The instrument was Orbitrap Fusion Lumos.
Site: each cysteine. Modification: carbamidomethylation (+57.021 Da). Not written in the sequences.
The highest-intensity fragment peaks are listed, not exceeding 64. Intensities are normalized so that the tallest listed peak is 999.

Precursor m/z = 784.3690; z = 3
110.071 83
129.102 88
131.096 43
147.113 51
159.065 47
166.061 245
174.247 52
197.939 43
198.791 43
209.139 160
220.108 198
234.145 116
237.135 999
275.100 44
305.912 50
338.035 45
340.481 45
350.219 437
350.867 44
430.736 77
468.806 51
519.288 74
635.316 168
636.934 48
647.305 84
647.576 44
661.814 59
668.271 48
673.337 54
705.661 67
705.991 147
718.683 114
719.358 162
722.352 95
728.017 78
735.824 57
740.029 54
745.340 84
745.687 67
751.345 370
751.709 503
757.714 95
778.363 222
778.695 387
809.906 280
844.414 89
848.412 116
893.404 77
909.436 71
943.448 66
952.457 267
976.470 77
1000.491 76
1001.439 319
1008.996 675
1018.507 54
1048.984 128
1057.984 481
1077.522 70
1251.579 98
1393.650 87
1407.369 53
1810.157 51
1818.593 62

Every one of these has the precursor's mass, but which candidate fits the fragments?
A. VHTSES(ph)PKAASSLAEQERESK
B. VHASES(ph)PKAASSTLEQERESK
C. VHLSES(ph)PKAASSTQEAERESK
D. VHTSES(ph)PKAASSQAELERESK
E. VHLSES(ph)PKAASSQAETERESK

C, i.e. VHLSES(ph)PKAASSTQEAERESK. Tally of matched b and y ions: 6 for A, 7 for B, 15 for C, 5 for D and 13 for E.

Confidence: 99%
Peaks accounted for: 237.14 -> b2; 1009.00 -> y19-H3PO4^2; 751.71 -> precursor-H3PO4^3; 1057.98 -> y19^2; 350.22 -> b3; 778.70 -> precursor-NH3^3; 751.35 -> y20^3; 1001.44 -> y18^2; 809.91 -> y15^2; 952.46 -> y18-H3PO4^2; 778.36 -> precursor-H2O^3; 635.32 -> b6-H3PO4; 209.14 -> a2; 705.99 -> y19^3 13C; 1048.98 -> y19-H2O^2; 848.41 -> y7; 234.15 -> y2; 1251.58 -> y11; 844.41 -> y16-H3PO4^2; 129.10 -> y1-H2O; 1393.65 -> y13; 110.07 -> imm(H); 430.74 -> b8-H3PO4^2; 976.47 -> y8; 893.40 -> y16^2; 519.29 -> y4; 1077.52 -> y9; 705.66 -> y19^3; 661.81 -> y12^2; 147.11 -> y1